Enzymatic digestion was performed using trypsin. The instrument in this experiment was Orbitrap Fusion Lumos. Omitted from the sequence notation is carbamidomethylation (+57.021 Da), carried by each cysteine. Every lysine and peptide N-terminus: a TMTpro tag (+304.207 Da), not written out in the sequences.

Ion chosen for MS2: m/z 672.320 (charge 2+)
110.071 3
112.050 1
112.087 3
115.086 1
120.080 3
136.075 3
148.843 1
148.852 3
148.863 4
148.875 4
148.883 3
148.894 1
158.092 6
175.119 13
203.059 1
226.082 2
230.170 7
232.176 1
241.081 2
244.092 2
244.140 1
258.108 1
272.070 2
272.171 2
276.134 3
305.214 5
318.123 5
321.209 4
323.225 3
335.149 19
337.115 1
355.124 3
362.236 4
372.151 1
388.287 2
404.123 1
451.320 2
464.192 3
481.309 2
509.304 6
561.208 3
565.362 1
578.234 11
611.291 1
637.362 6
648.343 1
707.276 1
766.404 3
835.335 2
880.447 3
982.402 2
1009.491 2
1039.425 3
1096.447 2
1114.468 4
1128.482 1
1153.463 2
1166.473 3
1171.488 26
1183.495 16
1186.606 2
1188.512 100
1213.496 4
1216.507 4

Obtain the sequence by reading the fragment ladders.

The neutral mass is 1342.625 Da for the 2+ precursor at m/z 672.320.

y ladder as read from the C-terminus, with water plus a proton (19.018) as the base:
y1 175.119: +156.101 = R
y2 335.149: +160.030 = C(+57.02)
y3 464.192: +129.043 = E
y4 578.234: +114.042 = N
y5 707.276: +129.042 = E
y6 835.335: +128.059 = Q
y7 982.402: +147.067 = F
Intact peptide (MH+) less the final y ion: 361.23 = G with the terminal +304.21

b ions, from the N-terminus, starting at a proton (1.007):
b1 362.236: +361.229 = G with the terminal +304.21
b2 509.304: +147.068 = F
b3 637.362: +128.058 = Q
b4 766.404: +129.042 = E
b5 880.447: +114.043 = N
b6 1009.491: +129.044 = E
From the end of the b ladder to the whole peptide (MH+, less water): 316.13 = a gap consistent with C(+57.02) + R

The peptide comes out as GFQENECR, calculated mass 1342.626 Da.

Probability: 99%
Assigned peaks:
112.087: imm(R-NH3)
120.080: imm(F)
158.092: y1-NH3+
175.119: y1+
305.214: cleaved tag
318.123: y2-NH3+
335.149: y2+
362.236: b1+
372.151: internal-QEN
404.123: internal-NEC
464.192: y3+
481.309: a2+
509.304: b2+
561.208: y4-NH3+
578.234: y4+
637.362: b3+
707.276: y5+
766.404: b4+
835.335: y6+
880.447: b5+
982.402: y7+
1009.491: b6+